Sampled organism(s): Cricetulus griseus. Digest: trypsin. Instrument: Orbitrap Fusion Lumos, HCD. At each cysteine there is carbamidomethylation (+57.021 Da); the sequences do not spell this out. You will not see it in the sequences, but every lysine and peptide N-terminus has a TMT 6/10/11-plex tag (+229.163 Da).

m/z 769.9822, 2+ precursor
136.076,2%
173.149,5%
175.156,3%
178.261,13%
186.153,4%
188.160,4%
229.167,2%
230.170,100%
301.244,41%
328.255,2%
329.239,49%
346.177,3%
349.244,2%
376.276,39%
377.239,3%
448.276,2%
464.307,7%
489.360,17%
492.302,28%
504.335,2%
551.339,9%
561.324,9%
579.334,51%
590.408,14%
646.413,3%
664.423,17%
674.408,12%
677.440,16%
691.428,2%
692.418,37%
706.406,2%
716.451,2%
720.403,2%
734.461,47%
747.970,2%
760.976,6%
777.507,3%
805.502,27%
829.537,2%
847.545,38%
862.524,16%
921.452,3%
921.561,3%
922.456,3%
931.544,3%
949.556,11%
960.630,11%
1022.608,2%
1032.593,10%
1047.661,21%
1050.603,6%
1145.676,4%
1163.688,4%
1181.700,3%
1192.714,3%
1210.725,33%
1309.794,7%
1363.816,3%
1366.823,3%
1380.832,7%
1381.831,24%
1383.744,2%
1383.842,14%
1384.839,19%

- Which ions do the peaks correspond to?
  376.276 [y1]; 489.360 [y2]; 590.408 [y3]; 677.440 [y4]; 734.461 [y5]; 847.545 [y6]; 960.630 [y7]; 1047.661 [y8]; 1210.725 [y9]; 329.239 [b1]; 492.302 [b2]; 579.334 [b3]; 692.418 [b4]; 805.502 [b5]; 862.524 [b6]; 949.556 [b7]; 1050.603 [b8]; 1163.688 [b9]; 716.451 [y5-H2O]; 829.537 [y6-H2O]; 1192.714 [y9-H2O]; 561.324 [b3-H2O]; 674.408 [b4-H2O]; 931.544 [b7-H2O]; 1032.593 [b8-H2O]; 1145.676 [b9-H2O]; 301.244 [a1]; 464.307 [a2]; 551.339 [a3]; 664.423 [a4]; 777.507 [a5]; 921.561 [a7]; 1022.608 [a8]; 760.976 [precursor-H2O++]; 136.076 [imm Y]; 230.170 [intact tag]

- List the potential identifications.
  VYSILGSTLK
Confidence: high, 99%